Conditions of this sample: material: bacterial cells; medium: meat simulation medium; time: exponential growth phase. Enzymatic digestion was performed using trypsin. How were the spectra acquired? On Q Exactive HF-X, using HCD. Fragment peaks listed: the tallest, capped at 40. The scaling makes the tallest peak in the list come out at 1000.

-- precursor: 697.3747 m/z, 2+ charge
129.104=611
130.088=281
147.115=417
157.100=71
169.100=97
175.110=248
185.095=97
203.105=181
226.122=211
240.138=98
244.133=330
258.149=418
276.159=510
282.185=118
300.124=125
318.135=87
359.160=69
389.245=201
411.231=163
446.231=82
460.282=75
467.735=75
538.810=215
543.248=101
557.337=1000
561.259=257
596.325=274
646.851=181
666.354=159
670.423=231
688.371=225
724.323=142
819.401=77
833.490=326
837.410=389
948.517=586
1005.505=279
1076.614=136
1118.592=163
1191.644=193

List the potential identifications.
TTDKDYLPAIEK - 0.99

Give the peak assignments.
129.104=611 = y1-H2O+
130.088=281 = y1-NH3+
147.115=417 = y1+
157.100=71 = ?
169.100=97 = internal PA
175.110=248 = a2+
185.095=97 = b2-H2O+
203.105=181 = b2+
226.122=211 = ?
240.138=98 = ?
244.133=330 = internal DK
258.149=418 = y2-H2O+
276.159=510 = y2+
282.185=118 = internal LPA
300.124=125 = b3-H2O+
318.135=87 = b3+
359.160=69 = internal DKD
389.245=201 = y3+
411.231=163 = internal PAIE
446.231=82 = b4+
460.282=75 = y4+
467.735=75 = b8++
538.810=215 = y9++
543.248=101 = b5-H2O+
557.337=1000 = y5+
561.259=257 = b5+
596.325=274 = y10++
646.851=181 = y11++
666.354=159 = ?
670.423=231 = y6+
688.371=225 = precursor-H2O++
724.323=142 = b6+
819.401=77 = b7-H2O+
833.490=326 = y7+
837.410=389 = b7+
948.517=586 = y8+
1005.505=279 = b9+
1076.614=136 = y9+
1118.592=163 = b10+
1191.644=193 = y10+

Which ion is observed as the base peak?
The signal at m/z 557.337 is annotated y5+: the last 5 residues (PAIEK), charge 1+.

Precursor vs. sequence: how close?
Calculated m/z 697.3641 implies an error of +15.2 ppm.

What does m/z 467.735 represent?
m/z 467.735 is identified as b8++, representing the first 8 residues (TTDKDYLP), charge 2+.